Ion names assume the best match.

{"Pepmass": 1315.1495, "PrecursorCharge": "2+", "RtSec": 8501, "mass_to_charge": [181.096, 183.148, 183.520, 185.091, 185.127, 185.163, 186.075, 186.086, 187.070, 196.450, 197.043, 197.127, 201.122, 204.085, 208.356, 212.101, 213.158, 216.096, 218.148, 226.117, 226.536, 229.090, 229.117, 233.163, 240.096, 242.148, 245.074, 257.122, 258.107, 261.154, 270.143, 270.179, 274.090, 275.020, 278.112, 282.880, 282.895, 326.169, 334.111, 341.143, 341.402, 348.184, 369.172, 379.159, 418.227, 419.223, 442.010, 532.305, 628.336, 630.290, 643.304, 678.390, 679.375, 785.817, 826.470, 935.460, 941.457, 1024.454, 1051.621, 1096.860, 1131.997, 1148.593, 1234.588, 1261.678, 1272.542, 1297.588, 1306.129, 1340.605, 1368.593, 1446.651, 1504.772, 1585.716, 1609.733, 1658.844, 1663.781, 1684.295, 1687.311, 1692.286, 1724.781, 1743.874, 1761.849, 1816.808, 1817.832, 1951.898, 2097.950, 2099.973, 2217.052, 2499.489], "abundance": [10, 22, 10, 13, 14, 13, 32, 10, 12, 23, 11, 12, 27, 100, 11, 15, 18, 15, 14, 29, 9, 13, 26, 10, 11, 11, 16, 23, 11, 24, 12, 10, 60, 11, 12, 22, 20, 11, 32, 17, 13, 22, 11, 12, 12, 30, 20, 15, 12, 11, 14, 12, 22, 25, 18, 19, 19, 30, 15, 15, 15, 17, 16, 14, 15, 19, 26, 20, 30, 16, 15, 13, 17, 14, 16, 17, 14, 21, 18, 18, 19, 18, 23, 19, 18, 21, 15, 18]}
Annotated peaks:
m/z 261.154: y2+
m/z 348.184: y3+
m/z 419.223: y4+
m/z 532.305: y5+
m/z 679.375: y6+
m/z 1148.593: y11+
m/z 1261.678: y12+
m/z 1504.772: y14+
m/z 229.117: b2+
m/z 1024.454: b9+
m/z 1368.593: b12+
m/z 1609.733: b14+
m/z 2097.950: b19+
m/z 201.122: a2+
m/z 1340.605: a12+
m/z 1306.129: precursor-H2O++
m/z 229.090: int. NGG
Candidates:
  DLEEETGLHTGWIQNGGLFIASNK 90%
Modified residues: none
Error: +0.9 ppm
Backbone bonds with an ion: 11 of 23
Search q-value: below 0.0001
Observed mass: 2628.284 Da

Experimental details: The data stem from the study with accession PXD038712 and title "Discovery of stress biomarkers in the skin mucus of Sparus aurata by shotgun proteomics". The sample comes from Sparus aurata. Conditions of this sample: material: skin mucus; treatment: hypoxia. Enzyme: trypsin. Which instrument? Q Exactive.